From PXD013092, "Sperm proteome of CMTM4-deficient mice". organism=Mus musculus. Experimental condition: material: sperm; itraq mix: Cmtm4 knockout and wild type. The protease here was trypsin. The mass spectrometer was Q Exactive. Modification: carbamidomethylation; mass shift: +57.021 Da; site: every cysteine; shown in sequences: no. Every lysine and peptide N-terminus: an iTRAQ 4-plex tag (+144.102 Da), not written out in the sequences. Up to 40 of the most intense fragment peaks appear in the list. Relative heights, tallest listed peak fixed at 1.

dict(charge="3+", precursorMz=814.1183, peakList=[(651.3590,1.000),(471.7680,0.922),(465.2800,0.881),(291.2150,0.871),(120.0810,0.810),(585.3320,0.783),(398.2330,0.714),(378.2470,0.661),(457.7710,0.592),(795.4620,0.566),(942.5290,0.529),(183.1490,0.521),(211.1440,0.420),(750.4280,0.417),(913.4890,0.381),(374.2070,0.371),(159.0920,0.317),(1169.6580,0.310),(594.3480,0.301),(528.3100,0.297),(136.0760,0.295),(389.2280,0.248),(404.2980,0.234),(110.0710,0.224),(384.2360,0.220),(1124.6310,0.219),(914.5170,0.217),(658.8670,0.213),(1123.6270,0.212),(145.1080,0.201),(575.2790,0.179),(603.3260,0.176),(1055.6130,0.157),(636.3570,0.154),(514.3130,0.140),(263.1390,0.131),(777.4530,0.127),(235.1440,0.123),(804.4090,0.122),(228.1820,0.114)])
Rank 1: DFLTLHGLQDDPDLQALLK, weak, 50%
Observed mass: 2439.333 Da
Assignments: 110.0710 (Imm-H); 120.0810 (Imm-F); 291.2150 (y1); 404.2980 (y2); 585.3320 (b9(2+)); 603.3260 (b4-H2O); 636.3570 (y10(2+)); 1169.6580 (b9)